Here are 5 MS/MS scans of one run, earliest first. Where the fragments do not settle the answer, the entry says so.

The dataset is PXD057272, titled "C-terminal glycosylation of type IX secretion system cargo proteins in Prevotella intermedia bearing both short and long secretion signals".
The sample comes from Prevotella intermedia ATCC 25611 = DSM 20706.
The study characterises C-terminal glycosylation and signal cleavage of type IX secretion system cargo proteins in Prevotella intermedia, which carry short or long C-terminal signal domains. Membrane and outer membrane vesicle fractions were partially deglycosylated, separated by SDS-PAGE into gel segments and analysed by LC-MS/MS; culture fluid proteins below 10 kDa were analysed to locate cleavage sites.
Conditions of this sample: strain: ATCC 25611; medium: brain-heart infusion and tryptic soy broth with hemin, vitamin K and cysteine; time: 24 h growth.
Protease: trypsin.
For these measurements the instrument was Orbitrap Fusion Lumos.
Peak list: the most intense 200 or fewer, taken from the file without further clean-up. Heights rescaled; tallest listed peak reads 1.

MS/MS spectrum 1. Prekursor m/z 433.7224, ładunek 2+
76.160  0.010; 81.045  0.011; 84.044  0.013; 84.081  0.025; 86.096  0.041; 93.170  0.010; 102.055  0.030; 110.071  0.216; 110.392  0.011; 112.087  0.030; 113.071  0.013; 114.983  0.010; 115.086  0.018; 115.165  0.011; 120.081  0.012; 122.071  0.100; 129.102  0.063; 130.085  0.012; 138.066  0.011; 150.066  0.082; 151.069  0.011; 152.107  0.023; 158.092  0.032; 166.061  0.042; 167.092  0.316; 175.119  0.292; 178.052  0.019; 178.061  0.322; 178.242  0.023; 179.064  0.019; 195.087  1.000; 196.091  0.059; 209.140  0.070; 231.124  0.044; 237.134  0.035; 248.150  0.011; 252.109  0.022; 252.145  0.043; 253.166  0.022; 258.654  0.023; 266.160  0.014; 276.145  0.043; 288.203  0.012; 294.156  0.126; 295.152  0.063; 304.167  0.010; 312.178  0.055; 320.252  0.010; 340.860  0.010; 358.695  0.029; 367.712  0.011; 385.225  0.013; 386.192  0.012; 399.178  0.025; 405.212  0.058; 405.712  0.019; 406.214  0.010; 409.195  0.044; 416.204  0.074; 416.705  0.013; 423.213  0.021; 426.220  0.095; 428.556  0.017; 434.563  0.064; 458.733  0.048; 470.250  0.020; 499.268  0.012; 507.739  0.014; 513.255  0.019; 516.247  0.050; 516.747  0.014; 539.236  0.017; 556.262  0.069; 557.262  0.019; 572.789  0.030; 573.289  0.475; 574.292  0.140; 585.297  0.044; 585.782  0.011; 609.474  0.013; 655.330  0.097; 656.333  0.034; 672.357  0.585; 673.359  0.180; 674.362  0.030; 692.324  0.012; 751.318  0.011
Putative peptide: GHVFNHR (confident)
Chemical formula: C38H55N15O9
Monoisotopic mass: 865.4307 Da
Peak labels: 195.09 b2, 672.36 y5, 573.29 y4, 167.09 a2, 175.12 y1, 110.07 immonium H, 673.36 y5 isotope, 574.29 y4 isotope, 294.16 b3, 655.33 y5-NH3, 426.22 y3, 209.14 internal HV-CO, 556.26 y4-NH3, 295.15 y2-NH3, 196.09 b2 isotope, 405.21 y6++, 312.18 y2, 409.20 y3-NH3, 276.15 b3-H2O, 237.13 internal HV, 656.33 y5-NH3 isotope, 158.09 y1-NH3, 112.09 immonium R-NH3, 674.36 y5 2nd isotope, 399.18 internal FNH, 252.11 internal NH, 423.21 b4-H2O, 557.26 y4-NH3 isotope, 405.71 y6++ isotope, 266.16 a3, 692.32 b6, 120.08 immonium F, 406.21 y6++ 2nd isotope

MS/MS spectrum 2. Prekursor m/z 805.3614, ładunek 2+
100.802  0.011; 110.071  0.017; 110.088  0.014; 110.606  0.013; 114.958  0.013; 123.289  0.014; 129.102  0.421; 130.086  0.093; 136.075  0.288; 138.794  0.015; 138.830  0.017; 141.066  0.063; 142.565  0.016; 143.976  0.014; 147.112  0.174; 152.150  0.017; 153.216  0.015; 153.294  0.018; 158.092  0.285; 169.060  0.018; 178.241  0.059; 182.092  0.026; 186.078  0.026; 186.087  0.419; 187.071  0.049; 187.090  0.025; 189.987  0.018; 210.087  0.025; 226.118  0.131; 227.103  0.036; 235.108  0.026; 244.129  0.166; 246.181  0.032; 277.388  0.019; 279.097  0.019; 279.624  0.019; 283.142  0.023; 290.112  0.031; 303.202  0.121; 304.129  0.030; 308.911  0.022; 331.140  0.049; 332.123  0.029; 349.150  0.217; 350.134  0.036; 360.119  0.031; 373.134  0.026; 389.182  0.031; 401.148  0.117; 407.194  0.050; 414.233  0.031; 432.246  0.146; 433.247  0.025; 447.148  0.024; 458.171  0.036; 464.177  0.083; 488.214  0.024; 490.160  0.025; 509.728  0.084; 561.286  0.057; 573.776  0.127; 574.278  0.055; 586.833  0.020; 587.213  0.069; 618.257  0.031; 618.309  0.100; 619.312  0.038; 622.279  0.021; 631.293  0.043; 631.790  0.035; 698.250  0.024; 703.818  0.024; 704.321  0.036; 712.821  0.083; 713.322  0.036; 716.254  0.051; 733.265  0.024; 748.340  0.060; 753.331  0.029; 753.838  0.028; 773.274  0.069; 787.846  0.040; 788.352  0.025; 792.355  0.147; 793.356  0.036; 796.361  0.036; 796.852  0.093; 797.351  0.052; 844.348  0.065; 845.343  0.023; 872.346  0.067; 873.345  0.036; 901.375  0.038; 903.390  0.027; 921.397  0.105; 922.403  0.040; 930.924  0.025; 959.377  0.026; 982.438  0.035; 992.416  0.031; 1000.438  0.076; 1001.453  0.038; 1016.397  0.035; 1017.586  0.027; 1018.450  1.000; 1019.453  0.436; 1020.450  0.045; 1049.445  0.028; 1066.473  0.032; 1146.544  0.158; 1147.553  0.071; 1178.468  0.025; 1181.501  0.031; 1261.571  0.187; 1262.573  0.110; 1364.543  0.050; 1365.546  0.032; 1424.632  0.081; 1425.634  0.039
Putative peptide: unknown

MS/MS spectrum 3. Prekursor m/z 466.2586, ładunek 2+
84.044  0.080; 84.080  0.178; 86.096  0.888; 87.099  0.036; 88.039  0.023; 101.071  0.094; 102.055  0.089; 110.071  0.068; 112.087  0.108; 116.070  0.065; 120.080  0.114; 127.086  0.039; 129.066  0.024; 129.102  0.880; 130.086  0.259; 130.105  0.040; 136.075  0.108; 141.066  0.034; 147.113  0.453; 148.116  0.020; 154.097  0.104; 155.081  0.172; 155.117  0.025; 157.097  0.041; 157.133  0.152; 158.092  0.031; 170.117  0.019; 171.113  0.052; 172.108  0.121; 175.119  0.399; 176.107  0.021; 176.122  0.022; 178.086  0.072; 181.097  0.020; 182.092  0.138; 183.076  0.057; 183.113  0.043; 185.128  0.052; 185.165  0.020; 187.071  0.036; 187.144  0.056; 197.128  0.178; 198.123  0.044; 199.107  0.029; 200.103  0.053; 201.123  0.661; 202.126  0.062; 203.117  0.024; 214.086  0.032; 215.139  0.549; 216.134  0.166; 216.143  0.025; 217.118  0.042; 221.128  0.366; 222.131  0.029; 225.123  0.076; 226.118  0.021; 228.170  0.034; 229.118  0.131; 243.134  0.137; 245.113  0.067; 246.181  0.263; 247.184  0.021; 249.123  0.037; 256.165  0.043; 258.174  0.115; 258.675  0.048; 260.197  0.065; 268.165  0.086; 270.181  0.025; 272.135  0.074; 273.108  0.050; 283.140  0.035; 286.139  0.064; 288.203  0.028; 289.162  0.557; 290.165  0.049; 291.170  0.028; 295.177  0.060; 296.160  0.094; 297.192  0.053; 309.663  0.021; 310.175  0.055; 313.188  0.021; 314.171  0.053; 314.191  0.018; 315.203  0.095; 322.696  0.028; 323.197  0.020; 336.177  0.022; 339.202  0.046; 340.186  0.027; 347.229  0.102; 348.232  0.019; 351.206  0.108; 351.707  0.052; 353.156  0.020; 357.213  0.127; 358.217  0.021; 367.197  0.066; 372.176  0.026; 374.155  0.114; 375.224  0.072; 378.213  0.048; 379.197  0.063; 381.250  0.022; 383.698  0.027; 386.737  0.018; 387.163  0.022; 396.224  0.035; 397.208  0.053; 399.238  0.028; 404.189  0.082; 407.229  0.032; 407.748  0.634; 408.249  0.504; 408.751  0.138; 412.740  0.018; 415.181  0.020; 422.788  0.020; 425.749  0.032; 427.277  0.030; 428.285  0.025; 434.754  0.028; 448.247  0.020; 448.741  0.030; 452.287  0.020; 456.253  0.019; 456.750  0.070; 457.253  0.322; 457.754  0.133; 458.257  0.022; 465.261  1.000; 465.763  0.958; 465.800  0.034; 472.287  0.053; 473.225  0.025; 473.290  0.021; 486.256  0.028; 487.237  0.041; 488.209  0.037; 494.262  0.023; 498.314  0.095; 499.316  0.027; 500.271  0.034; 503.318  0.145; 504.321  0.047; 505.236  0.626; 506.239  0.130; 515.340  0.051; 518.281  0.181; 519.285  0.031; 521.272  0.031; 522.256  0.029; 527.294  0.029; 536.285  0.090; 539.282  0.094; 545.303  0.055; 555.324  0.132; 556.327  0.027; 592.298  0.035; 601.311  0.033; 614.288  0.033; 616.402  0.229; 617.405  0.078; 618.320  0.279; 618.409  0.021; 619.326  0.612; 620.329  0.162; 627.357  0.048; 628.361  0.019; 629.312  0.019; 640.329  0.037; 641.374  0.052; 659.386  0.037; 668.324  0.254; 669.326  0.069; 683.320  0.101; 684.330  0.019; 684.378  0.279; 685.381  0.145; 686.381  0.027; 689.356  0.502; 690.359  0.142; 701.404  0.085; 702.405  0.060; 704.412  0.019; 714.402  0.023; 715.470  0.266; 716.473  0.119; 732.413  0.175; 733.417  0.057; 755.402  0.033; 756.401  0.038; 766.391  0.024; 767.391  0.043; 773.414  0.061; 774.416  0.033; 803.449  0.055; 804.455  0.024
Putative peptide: QALTE(+14.02)EVK (fairly confident)
Chemical formula: C40H70N10O15
Monoisotopic mass: 930.5022 Da
Peak labels: 86.10 immonium L/I, 129.10 y1-H2O, 619.33 y5, 147.11 y1, 457.25 precursor-H2O++, 246.18 y2, 130.09 y1-NH3, 668.32 b6-H2O, 518.28 y4, 84.08 immonium K-NH3, 732.41 y6, 620.33 y5 isotope, 182.09 b2-H2O, 457.75 precursor-H2O++ isotope, 357.21 y3-H2O, 172.11 a2, 374.16 internal TE(+14.02)E, 296.16 b3-NH3, 539.28 b5-H2O, 101.07 a1, 102.06 immonium E, 84.04 immonium E-H2O, 375.22 y3, 669.33 b6-H2O isotope, 295.18 b3-H2O, 733.42 y6 isotope, 183.08 b2-NH3, 803.45 y7, 200.10 b2, 397.21 b4-NH3, 767.39 b7-H2O, 487.24 internal LTE(+14.02)E, 130.11 y1-H2O isotope, 87.10 immonium L/I isotope, 396.22 b4-H2O, 500.27 y4-H2O, 228.17 y2-H2O, 519.29 y4 isotope, 372.18 internal E(+14.02)EV, 473.23 internal TE(+14.02)EV, 804.46 y7 isotope, 714.40 y6-H2O, 458.26 precursor-H2O++ 2nd isotope, 313.19 b3, 358.22 y3-H2O isotope, 247.18 y2 isotope, 148.12 y1 isotope

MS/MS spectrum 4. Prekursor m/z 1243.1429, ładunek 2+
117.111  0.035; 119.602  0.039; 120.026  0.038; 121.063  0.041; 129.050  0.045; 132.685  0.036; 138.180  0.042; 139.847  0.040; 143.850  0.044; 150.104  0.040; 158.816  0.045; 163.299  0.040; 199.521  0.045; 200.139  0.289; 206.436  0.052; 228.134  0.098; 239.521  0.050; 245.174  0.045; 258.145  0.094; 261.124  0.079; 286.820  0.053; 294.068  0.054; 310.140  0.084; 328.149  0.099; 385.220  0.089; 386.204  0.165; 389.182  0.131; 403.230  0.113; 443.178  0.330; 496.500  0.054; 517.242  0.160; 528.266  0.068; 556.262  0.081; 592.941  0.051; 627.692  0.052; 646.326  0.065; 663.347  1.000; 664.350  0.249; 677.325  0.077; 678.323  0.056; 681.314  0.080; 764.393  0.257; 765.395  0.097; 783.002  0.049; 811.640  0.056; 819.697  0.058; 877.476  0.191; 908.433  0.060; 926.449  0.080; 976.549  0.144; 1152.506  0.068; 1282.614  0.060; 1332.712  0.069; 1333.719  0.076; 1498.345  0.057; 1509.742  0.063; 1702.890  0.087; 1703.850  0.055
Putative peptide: NIPTEDLE(+14.02)NLENLVLTPYQQK (leaning) or NIPTE(+14.02)DLENLENLVLTPYQQK (doubtful)
Same sequence; the site is what is uncertain.
Peak labels for the first candidate: 663.35 y5, 443.18 internal PTED, 200.14 a2, 764.39 y6, 664.35 y5 isotope, 877.48 y7, 386.20 y3-NH3, 517.24 internal PYQQ, 976.55 y8, 389.18 internal PYQ, 403.23 y3, 328.15 internal PTE, 228.13 b2, 765.40 y6 isotope, 258.15 y2-NH3, 385.22 y3-H2O, 1702.89 y14, 310.14 internal PTE-H2O, 556.26 internal PTEDL, 926.45 b8, 261.12 internal PY, 1333.72 y11 isotope, 1332.71 y11, 646.33 y5-NH3, 1509.74 b13, 908.43 b8-H2O, 1282.61 b11

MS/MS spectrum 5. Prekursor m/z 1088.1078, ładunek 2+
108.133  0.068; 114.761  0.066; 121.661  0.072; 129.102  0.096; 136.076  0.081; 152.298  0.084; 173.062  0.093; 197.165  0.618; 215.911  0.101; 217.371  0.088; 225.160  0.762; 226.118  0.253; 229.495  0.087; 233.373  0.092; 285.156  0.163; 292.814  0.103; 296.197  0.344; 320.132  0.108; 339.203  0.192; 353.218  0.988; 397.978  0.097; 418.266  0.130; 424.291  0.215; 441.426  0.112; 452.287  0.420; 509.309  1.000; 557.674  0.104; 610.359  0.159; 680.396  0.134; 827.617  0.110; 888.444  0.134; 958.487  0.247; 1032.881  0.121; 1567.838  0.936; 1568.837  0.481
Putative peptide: (+26.02)-VVAGVGVPQLSAIYDVYSALK (tentative)
Peak labels: 509.31 b6, 353.22 b4, 1567.84 y14, 225.16 b2, 197.17 a2, 1568.84 y14 isotope, 452.29 b5, 296.20 b3, 226.12 internal PQ, 958.49 y8, 424.29 a5, 339.20 internal PQL, 285.16 internal AGVG, 610.36 internal PQLSAI, 680.40 y6, 418.27 y4, 129.10 y1-H2O, 136.08 immonium Y